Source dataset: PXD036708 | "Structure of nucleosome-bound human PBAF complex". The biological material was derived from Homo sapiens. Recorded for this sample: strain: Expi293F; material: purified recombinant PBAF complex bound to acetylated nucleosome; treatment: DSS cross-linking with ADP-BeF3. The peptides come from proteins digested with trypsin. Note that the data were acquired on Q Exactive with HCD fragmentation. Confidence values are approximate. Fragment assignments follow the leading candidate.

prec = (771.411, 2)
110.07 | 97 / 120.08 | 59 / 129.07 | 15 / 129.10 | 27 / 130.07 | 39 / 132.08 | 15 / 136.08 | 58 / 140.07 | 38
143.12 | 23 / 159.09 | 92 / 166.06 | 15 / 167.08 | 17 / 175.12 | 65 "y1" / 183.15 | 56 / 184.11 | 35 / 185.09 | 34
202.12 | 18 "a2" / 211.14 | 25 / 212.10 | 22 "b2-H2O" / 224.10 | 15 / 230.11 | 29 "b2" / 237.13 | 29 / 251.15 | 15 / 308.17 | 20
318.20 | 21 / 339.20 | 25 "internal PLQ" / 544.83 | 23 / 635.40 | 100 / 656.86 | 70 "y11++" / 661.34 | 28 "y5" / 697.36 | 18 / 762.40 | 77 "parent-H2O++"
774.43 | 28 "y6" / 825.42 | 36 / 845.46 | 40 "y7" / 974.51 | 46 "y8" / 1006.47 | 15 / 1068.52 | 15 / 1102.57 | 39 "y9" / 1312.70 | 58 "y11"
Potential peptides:
1) QTPLQEALNQLMR, 90%
Mods: none
Matched intensity: 36%
Backbone bonds with an ion: 7 of 12
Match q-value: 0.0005
From protein: Bromodomain-containing protein 7 (BRD7, Q9NPI1)
Residues: 133-145
Organism: Homo sapiens
Termini: one end was not made by the enzyme